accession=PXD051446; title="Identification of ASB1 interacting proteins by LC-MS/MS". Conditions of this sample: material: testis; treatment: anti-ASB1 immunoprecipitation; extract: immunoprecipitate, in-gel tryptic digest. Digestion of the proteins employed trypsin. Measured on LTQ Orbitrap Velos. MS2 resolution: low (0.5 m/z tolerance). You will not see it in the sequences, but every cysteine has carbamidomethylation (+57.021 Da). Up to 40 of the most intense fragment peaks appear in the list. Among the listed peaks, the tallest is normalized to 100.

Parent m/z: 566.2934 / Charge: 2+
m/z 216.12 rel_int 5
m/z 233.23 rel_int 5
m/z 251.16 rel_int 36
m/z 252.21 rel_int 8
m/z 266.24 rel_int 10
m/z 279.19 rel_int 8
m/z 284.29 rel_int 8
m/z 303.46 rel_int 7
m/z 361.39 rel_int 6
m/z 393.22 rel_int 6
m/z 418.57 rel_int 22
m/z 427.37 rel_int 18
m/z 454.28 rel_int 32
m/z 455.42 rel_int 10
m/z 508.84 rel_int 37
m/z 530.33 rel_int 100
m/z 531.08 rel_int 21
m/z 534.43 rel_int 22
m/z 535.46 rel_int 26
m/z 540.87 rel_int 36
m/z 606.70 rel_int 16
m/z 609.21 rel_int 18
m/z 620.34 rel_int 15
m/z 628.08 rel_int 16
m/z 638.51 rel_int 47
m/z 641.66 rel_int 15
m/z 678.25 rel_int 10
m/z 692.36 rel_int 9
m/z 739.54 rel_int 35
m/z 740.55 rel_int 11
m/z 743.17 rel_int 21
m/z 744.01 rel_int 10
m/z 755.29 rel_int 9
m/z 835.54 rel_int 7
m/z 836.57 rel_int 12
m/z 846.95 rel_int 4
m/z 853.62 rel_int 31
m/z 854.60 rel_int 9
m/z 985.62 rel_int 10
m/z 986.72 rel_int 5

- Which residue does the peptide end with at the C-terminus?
  Lysine, written K.

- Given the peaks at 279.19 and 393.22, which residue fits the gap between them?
  Spacing 114.03 -> asparagine (N), residue mass 114.04.

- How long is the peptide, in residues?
  The peptide has 10 residues.

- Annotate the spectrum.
  y2 +HK	284.29
y4 +GL	454.28
y6 +AL	638.51
y7 +T	739.54
y8 +N	853.62
y8^2	427.37
y9^2 +Y	508.84
b2 +DY	279.19
b3 +N	393.22
b6 +TAL	678.25
b9 +GLH	985.62
y2-H2O	266.24
y7-H2O^2	361.39
y8-H2O	835.54
y8-NH3	836.57
y8-H2O^2	418.57
a2	251.16
y4 M+1	455.42
y7 M+1	740.55
y8 M+1	854.60
b9 M+1	986.72

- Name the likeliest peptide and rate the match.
  DYNTALGLHK
Conf.: 99%